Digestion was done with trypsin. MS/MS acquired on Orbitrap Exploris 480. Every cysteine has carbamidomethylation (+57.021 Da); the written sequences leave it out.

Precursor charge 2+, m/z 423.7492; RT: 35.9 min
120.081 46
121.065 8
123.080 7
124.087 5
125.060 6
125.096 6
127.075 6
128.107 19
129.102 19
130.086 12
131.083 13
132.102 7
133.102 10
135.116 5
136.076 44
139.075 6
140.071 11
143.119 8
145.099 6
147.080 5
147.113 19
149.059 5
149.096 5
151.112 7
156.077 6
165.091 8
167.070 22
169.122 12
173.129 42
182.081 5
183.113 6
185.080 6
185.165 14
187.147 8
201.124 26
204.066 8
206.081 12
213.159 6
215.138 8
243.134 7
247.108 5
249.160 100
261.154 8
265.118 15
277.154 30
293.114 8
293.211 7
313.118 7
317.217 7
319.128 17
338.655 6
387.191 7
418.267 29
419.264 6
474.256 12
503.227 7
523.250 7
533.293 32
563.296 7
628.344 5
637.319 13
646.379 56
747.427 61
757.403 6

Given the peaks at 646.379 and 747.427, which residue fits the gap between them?
The step is 101.048; threonine (T) has residue mass 101.048 and matches it.

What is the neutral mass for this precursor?
Subtract 1.00728 from the m/z and multiply the result by 2: 845.484 Da.

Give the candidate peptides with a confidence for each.
VTIDTGLK (0.99)

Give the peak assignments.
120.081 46 unassigned
121.065 8 unassigned
123.080 7 unassigned
124.087 5 unassigned
125.060 6 unassigned
125.096 6 unassigned
127.075 6 unassigned
128.107 19 unassigned
129.102 19 y1-H2O
130.086 12 y1-NH3
131.083 13 unassigned
132.102 7 unassigned
133.102 10 unassigned
135.116 5 unassigned
136.076 44 unassigned
139.075 6 unassigned
140.071 11 unassigned
143.119 8 unassigned
145.099 6 unassigned
147.080 5 unassigned
147.113 19 y1
149.059 5 unassigned
149.096 5 unassigned
151.112 7 unassigned
156.077 6 unassigned
165.091 8 unassigned
167.070 22 unassigned
169.122 12 unassigned
173.129 42 a2
182.081 5 unassigned
183.113 6 b2-H2O
185.080 6 unassigned
185.165 14 unassigned
187.147 8 unassigned
201.124 26 b2
204.066 8 unassigned
206.081 12 unassigned
213.159 6 unassigned
215.138 8 unassigned
243.134 7 unassigned
247.108 5 unassigned
249.160 100 unassigned
261.154 8 unassigned
265.118 15 unassigned
277.154 30 unassigned
293.114 8 unassigned
293.211 7 unassigned
313.118 7 unassigned
317.217 7 y3
319.128 17 unassigned
338.655 6 unassigned
387.191 7 int. IDTG
418.267 29 y4
419.264 6 unassigned
474.256 12 unassigned
503.227 7 unassigned
523.250 7 unassigned
533.293 32 y5
563.296 7 unassigned
628.344 5 unassigned
637.319 13 unassigned
646.379 56 y6
747.427 61 y7
757.403 6 unassigned

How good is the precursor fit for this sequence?
Compared with the calculated m/z (423.7502), the error amounts to -2.3 ppm.